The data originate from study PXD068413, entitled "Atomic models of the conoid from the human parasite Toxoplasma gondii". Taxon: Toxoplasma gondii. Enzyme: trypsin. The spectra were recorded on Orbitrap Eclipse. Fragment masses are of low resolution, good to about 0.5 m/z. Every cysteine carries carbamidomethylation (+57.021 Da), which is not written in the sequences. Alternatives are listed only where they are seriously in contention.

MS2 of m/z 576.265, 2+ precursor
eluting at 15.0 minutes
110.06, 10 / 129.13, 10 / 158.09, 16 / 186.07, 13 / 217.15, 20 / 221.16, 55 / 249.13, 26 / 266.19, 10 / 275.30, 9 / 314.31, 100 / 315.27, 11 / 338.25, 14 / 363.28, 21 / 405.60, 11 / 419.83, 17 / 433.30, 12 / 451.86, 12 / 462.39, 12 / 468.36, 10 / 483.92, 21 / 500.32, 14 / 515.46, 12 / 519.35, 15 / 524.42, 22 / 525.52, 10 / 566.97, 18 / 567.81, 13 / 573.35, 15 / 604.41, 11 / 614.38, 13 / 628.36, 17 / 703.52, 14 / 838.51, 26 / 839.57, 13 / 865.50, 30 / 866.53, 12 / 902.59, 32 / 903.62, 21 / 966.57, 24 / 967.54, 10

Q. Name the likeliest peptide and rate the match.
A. {"NATGGHFEYR": 0.99}

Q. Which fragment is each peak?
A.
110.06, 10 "imm H" / 129.13, 10 "?" / 158.09, 16 "a2 or y1-NH3" / 186.07, 13 "b2" / 217.15, 20 "?" / 221.16, 55 "?" / 249.13, 26 "?" / 266.19, 10 "?" / 275.30, 9 "?" / 314.31, 100 "?" / 315.27, 11 "?" / 338.25, 14 "y2" / 363.28, 21 "?" / 405.60, 11 "?" / 419.83, 17 "?" / 433.30, 12 "y7++" / 451.86, 12 "?" / 462.39, 12 "?" / 468.36, 10 "?" / 483.92, 21 "y8++" / 500.32, 14 "?" / 515.46, 12 "?" / 519.35, 15 "y9++" / 524.42, 22 "?" / 525.52, 10 "?" / 566.97, 18 "?" / 567.81, 13 "?" / 573.35, 15 "?" / 604.41, 11 "?" / 614.38, 13 "y4" / 628.36, 17 "?" / 703.52, 14 "?" / 838.51, 26 "?" / 839.57, 13 "?" / 865.50, 30 "y7" / 866.53, 12 "y7 isotope" / 902.59, 32 "?" / 903.62, 21 "?" / 966.57, 24 "y8" / 967.54, 10 "y8 isotope"

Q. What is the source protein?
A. Putative eukaryotic initiation factor-4E (TGRH88_043180, A0A7J6K1B8), residues 119 to 128.

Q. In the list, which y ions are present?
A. y2, y4, y7, y8 and y9.

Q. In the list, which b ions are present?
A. b2.